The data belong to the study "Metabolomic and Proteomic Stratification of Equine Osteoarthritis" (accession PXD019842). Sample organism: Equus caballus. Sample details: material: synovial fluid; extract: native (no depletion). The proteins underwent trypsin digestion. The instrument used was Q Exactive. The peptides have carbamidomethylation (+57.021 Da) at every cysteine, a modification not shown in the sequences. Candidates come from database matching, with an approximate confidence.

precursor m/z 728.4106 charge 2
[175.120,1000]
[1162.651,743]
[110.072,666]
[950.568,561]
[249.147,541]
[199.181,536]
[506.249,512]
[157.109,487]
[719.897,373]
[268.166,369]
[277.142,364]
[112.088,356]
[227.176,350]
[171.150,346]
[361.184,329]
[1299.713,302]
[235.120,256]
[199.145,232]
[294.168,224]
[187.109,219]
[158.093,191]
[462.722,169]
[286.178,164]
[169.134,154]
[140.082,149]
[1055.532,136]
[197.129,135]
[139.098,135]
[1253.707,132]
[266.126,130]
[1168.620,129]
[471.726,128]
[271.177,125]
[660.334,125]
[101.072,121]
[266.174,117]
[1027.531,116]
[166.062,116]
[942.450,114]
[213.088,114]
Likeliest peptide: RHPDYSVSLLLR
Estimated probability: 99%
Modifications: none; Elemental formula: C65H106N20O18; Calculated mass: 1454.7994 Da; Mass error: +5.0 ppm; Share of listed intensity explained: 72%; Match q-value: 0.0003; Organism: Equus caballus
What each peak is: 110.072 imm H, 112.088 imm R-NH3, 157.109 y1-H2O, 158.093 y1-NH3, 175.120 y1, 187.109 SV internal, 199.181 LL-CO internal, 213.088 PD internal, 227.176 LL internal, 235.120 HP internal, 266.174 a2, 271.177 y2-NH3, 277.142 b2-NH3, 294.168 b2, 462.722 b8-H2O²⁺, 471.726 b8²⁺, 506.249 b4, 719.897 parent-NH3²⁺, 942.450 b8, 950.568 y8, 1027.531 a9, 1055.532 b9, 1162.651 y10, 1168.620 b10, 1299.713 y11